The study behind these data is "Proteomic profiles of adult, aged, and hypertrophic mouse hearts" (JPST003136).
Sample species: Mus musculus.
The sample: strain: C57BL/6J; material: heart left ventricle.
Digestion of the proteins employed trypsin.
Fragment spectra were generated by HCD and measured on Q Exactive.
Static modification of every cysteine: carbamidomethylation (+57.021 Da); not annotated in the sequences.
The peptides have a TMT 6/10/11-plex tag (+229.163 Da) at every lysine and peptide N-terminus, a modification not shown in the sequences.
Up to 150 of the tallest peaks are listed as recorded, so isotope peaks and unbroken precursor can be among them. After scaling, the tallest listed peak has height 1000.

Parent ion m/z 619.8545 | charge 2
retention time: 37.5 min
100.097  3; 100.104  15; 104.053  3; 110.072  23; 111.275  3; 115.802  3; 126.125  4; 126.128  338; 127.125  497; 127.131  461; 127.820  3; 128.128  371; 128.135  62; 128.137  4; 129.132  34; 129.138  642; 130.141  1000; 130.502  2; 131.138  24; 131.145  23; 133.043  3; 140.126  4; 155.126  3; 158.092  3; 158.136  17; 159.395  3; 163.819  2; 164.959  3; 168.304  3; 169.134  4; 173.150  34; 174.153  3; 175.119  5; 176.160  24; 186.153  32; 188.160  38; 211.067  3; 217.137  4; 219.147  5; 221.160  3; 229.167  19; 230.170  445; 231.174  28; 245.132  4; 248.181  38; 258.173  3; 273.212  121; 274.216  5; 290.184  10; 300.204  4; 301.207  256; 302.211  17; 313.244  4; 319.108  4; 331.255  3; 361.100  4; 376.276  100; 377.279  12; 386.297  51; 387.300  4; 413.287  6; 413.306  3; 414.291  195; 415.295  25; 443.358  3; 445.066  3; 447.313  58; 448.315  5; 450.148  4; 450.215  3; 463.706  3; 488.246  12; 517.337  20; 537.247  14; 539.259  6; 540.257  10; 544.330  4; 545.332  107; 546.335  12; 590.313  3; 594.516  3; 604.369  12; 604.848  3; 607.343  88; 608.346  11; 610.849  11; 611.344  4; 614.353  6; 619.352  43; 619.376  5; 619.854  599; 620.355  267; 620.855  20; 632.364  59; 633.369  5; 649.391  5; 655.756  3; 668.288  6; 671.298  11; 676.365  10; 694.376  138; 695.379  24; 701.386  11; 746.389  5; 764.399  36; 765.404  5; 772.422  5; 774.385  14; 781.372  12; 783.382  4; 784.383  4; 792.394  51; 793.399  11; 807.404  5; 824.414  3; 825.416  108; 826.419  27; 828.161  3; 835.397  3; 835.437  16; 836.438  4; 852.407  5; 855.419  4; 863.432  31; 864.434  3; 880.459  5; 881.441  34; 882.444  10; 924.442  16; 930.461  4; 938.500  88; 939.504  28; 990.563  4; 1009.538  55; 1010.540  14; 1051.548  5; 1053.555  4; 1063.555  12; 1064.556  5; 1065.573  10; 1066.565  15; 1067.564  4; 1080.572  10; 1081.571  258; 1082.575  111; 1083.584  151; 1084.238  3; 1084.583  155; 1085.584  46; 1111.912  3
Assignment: ALMSCAK (near certain)
Elemental formula: C47[13C]8H97N11[15N]2O14S2
Calculated mass: 1237.6928 Da
Error: +1.3 ppm
Intensity explained: 82%
Source protein: Aldo-keto reductase family 1 member B1 (Akr1b1, P45376)
Protein positions: 300-306
Organism: Mus musculus
Observed mass: 1237.694 Da
Specificity: one end was not made by the enzyme
Residues whose order the peaks leave open: none
Fragment annotation:
y1: 376.276
y2: 447.313
y3: 607.343
y4: 694.376
y5: 825.416
y6: 938.500
b1: 301.207
b2: 414.291
b3: 545.332
b4: 632.364
b5: 792.394
b6: 863.432
y3-17: 590.313
y4-18: 676.365
y5-18: 807.404
b4-18: 614.353
b5-18: 774.385
a1: 273.212
a2: 386.297
a3: 517.337
a4: 604.369
a5: 764.399
a6: 835.437
prec-18^2+: 610.849
prec^2+: 619.854
LM-28 internal: 217.137
LM internal: 245.132
SCA internal: 319.108
MSCA internal: 450.148
imm(M): 104.053
imm(C(cam)): 133.043
cleaved tag: 230.170
tag reporter: 126.125
tag reporter: 126.128
tag reporter: 127.125
tag reporter: 127.131
tag reporter: 128.128
tag reporter: 128.135
tag reporter: 128.137
tag reporter: 129.132
tag reporter: 129.138
tag reporter: 130.141
tag reporter: 131.138
tag reporter: 131.145
cleaved tag M+1: 231.174
a1 M+1: 274.216
b1 M+1: 302.211
y1 M+1: 377.279
a2 M+1: 387.300
b2 M+1: 415.295
y2 M+1: 448.315
b3 M+1: 546.335
y3 M+1: 608.346
prec^2+ M+1: 620.355
prec^2+ M+2: 620.855
b4 M+1: 633.369
y4 M+1: 695.379
a5 M+1: 765.404
b5 M+1: 793.399
y5 M+1: 826.419
a6 M+1: 836.438
b6 M+1: 864.434
y6 M+1: 939.504